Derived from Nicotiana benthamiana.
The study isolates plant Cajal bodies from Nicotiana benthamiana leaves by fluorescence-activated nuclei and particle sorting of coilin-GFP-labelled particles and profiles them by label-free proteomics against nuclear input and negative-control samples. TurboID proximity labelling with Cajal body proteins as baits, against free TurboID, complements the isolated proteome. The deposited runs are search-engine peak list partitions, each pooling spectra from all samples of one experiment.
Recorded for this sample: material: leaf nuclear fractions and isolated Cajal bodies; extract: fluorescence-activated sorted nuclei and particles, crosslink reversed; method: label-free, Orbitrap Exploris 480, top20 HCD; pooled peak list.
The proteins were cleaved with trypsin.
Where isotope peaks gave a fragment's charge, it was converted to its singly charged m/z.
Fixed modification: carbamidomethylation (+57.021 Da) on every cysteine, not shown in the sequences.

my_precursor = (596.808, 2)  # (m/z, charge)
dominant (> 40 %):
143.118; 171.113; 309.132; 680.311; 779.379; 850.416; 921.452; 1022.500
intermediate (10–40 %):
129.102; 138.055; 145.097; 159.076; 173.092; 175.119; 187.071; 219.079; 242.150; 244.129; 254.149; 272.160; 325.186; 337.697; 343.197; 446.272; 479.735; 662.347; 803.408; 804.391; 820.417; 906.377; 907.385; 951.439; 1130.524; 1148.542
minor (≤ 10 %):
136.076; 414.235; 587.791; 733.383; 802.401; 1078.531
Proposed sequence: AVTAAVNYNNR (confidence 99%)
Formula: C50H81N17O17
Explained intensity: 62%
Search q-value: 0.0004
Measured neutral mass: 1191.601 Da
Stretches of unproven order: A1-V2, N7-N10
Annotated peaks: 136.076 is imm Y, 143.118 is a2, 145.097 is int. TA-CO, 171.113 is b2, 173.092 is int. TA, 175.119 is y1, 242.150 is int. AAV, 244.129 is int. TAA, 254.149 is b3-H2O, 272.160 is b3, 325.186 is b4-H2O, 343.197 is b4, 414.235 is b5, 680.311 is y5, 779.379 is y6, 850.416 is y7, 921.452 is y8, 1022.500 is y9